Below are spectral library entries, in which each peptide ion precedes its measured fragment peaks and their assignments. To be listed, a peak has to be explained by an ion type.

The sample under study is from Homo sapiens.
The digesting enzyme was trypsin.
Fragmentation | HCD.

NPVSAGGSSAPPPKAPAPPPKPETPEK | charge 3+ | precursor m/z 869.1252
129.102; 407 (y1-H2O)
147.112; 129 (y1)
184.107; 173 (a2)
197.128; 70 (int(PV))
212.102; 494 (b2)
266.149; 61 (int(APP))
293.160; 165 (b3-H2O)
294.144; 493 (b3-NH3)
311.170; 999 (b3)
323.206; 111 (int(PPK))
373.207; 68 (y3)
380.192; 143 (b4-H2O)
381.175; 55 (b4-NH3)
398.202; 291 (b4)
420.258; 243 (int(PPPK))
451.229; 368 (b5-H2O)
474.254; 63 (y4)
491.296; 55 (int(PPPKA))
526.259; 109 (b6)
560.305; 424 (y10²⁺)
583.282; 67 (b7)
644.349; 141 (y12²⁺)
700.348; 186 (y6)
810.373; 179 (b10-H2O)
828.381; 178 (b10)
840.967; 133 (y16²⁺)
889.494; 904 (y17²⁺)
925.008; 113 (y18²⁺)
968.533; 60 (y19²⁺)
969.031; 132 (y19²⁺ isotope)
1012.039; 133 (y20²⁺)
1022.548; 67 (y9)
1040.550; 169 (y21²⁺)
1069.067; 540 (y22²⁺)
1104.583; 243 (y23²⁺)
1119.604; 262 (y10)
1148.098; 729 (y24²⁺)
1197.624; 65 (y25²⁺)
1287.690; 295 (y12)
Confidence in the match: confident

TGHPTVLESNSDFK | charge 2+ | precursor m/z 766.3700
110.071; 999 (immonium H)
120.081; 120 (immonium F)
129.102; 106 (y1-H2O)
130.086; 57 (y1-NH3)
147.113; 118 (y1)
181.097; 33 (int(PT-H2O))
195.087; 38 (int(GH))
199.107; 48 (int(PT))
235.118; 128 (int(HP))
268.140; 39 (a3)
276.170; 30 (y2-H2O)
278.124; 171 (b3-H2O)
280.165; 58 (int(PTV-H2O))
294.181; 268 (y2)
296.135; 855 (b3)
298.176; 60 (int(PTV))
409.207; 36 (y3)
411.259; 41 (int(PTVL))
494.234; 26 (b5)
496.239; 55 (y4)
540.303; 53 (int(PTVLE))
565.307; 26 (a6)
575.294; 56 (b6-H2O)
593.303; 50 (b6)
610.279; 54 (y5)
618.807; 40 (y11²⁺)
627.331; 27 (int(PTVLES))
678.331; 73 (y12-H2O²⁺)
687.336; 52 (y12²⁺)
697.313; 201 (y6)
706.390; 40 (b7)
808.344; 29 (y7-H2O)
826.356; 133 (y7)
835.428; 36 (b8)
939.439; 191 (y8)
1038.509; 111 (y9)
1121.537; 30 (y10-H2O)
1139.554; 117 (y10)
1218.599; 104 (y11-H2O)
1236.607; 781 (y11)
1238.565; 74 (b12)
Confidence in the match: confident

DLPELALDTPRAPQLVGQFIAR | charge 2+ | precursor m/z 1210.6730
175.119; 212 (y1)
199.108; 31 (int(TP))
201.124; 38 (a2)
227.103; 142 (int(PE))
326.171; 35 (b3)
340.187; 115 (int(LPE))
411.223; 68 (int(PELA))
455.214; 89 (b4)
524.307; 32 (int(PELAL))
568.298; 58 (b5)
639.335; 120 (b6)
691.389; 56 (y6)
726.925; 132 (y13²⁺)
727.427; 147 (y13²⁺ isotope)
752.419; 31 (b7)
768.445; 48 (y14-H2O²⁺)
768.942; 51 (y14-NH3²⁺)
777.449; 973 (y14²⁺)
927.024; 34 (y17²⁺)
983.565; 133 (y18²⁺)
984.067; 192 (y18²⁺ isotope)
1096.614; 51 (y20²⁺)
1097.114; 109 (y20²⁺ isotope)
1128.652; 143 (y10)
1144.652; 72 (y21-NH3²⁺)
1153.155; 479 (y21²⁺)
1153.656; 999 (y21²⁺ isotope)
1199.691; 112 (y11)
1201.668; 90 (precursor-H2O²⁺)
1202.162; 251 (precursor-NH3²⁺)
1221.647; 34 (b11)
1435.819; 116 (y13-NH3)
1436.820; 121 (y13-NH3 isotope)
1536.869; 56 (y14-NH3)
1537.867; 67 (y14-NH3 isotope)
1651.892; 66 (y15-NH3)
1652.896; 87 (y15-NH3 isotope)
1764.978; 55 (y16-NH3)
1836.013; 49 (y17-NH3)
1837.011; 64 (y17-NH3 isotope)
Confidence in the match: confident

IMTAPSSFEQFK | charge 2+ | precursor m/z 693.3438
101.071; 15 (immonium Q)
104.053; 34 (immonium M)
120.081; 38 (immonium F)
129.102; 39 (y1-H2O)
130.087; 20 (y1-NH3)
145.097; 38 (int(TA-CO))
147.113; 23 (y1)
157.098; 16 (int(PS-CO))
173.092; 35 (int(TA))
185.092; 29 (int(PS))
215.085; 42 (int(MT-H2O))
217.137; 525 (a2)
233.096; 41 (int(MT))
245.132; 281 (b2)
286.122; 69 (int(MTA-H2O))
294.181; 31 (y2)
304.131; 22 (int(MTA))
328.169; 211 (b3-H2O)
346.179; 172 (b3)
389.222; 15 (a4)
399.206; 105 (b4-H2O)
404.229; 32 (y3-H2O)
417.219; 22 (b4)
422.240; 53 (y3)
485.237; 214 (y8²⁺)
533.274; 20 (y4-H2O)
548.235; 35 (int(PSSFE))
551.283; 55 (y4)
627.793; 26 (y11-H2O²⁺)
676.293; 65 (int(PSSFEQ))
684.334; 16 (precursor-H2O²⁺)
698.351; 51 (y5)
785.382; 89 (y6)
872.415; 122 (y7)
951.464; 37 (y8-H2O)
969.468; 999 (y8)
1040.505; 176 (y9)
1123.546; 15 (y10-H2O)
1141.553; 384 (y10)
1272.595; 40 (y11)
Confidence in the match: confident